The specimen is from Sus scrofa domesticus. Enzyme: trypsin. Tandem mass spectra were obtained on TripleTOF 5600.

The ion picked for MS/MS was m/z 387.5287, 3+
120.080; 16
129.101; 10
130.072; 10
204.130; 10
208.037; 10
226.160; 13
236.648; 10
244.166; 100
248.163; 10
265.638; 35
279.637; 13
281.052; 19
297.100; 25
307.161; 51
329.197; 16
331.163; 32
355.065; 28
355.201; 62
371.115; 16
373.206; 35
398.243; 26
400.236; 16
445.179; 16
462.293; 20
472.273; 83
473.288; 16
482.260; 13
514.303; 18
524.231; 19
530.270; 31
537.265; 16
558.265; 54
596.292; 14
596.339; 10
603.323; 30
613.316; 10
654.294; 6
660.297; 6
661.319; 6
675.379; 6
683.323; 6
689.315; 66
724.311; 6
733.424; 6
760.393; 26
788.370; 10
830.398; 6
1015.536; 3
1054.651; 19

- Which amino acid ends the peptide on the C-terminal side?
  Lysine, K.

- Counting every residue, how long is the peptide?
  Length: 10 residues.

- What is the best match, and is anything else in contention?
  SYHGLMVEPK
Probability correct: 99%
Could also be: none found

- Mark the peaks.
  y1-H2O at 129.10; y2 at 244.17; b5++ at 279.64; y3-H2O at 355.20; y3 at 373.21; b4 at 445.18; y4 at 472.27; a5 at 530.27; b5 at 558.27; y5 at 603.32; b6 at 689.32; b7 at 788.37

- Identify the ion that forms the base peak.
  You are looking at y2 at m/z 244.166, which corresponds to the last 2 residues (PK), charge 1+.